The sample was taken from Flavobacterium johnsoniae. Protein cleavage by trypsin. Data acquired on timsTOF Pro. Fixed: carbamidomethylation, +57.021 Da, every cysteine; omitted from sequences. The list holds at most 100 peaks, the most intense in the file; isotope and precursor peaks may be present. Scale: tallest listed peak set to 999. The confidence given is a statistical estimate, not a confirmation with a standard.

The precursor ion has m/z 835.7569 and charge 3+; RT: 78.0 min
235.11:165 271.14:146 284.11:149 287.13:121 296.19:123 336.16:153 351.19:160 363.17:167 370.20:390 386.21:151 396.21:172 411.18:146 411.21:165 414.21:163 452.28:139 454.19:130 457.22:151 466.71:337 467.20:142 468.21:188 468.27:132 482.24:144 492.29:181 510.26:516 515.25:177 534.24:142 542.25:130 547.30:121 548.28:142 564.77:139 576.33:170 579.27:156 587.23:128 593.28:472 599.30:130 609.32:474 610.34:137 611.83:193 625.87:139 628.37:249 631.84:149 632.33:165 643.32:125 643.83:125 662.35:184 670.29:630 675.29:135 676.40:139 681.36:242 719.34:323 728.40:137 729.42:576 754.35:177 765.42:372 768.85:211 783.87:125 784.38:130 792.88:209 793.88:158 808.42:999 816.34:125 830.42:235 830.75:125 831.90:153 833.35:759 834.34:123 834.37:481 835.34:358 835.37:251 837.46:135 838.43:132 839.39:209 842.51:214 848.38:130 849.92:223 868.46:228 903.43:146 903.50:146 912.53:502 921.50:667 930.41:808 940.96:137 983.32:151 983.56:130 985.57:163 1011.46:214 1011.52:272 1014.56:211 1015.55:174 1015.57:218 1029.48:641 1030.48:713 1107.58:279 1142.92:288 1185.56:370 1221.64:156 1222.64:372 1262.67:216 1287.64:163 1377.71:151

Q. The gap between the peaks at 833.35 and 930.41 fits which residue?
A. Peak-to-peak difference 97.06; matches proline (P), residue mass 97.05.

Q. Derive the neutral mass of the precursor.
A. The calculation (m/z − 1.00728) × 3 returns 2504.249 Da.

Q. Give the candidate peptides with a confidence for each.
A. HPSYANYPVVGVNWIQAVEFSK
Confidence: very strong

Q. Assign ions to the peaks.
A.
m/z 235.11: b2
m/z 271.14: internal GVN
m/z 296.19: internal PVV
m/z 414.21: internal NWI
m/z 467.20: b4-H2O
m/z 510.26: y4
m/z 515.25: b9^2+
m/z 564.77: b10^2+
m/z 593.28: b11^2+
m/z 609.32: y5
m/z 662.35: y6-H2O
m/z 670.29: b6
m/z 783.87: b14-H2O^2+
m/z 792.88: b14^2+
m/z 808.42: y7
m/z 816.34: b7-NH3
m/z 833.35: b7
m/z 903.50: y8-H2O
m/z 921.50: y8
m/z 930.41: b8
m/z 1011.46: b9-H2O
m/z 1029.48: b9
m/z 1030.48: b9 isotope
m/z 1107.58: y9
m/z 1185.56: b11
m/z 1221.64: y10
m/z 1377.71: y12

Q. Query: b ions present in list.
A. b2, b6, b7, b8, b9, b10, b11 and b14.

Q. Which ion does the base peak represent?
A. Ion: y7. m/z: 808.42. Corresponds to the last 7 residues (QAVEFSK), charge 1+.

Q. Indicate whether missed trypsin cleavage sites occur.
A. Missed cleavages: none.

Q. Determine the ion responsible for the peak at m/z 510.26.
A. The ion observed at m/z 510.26 is y4. It represents the last 4 residues (EFSK), charge 1+.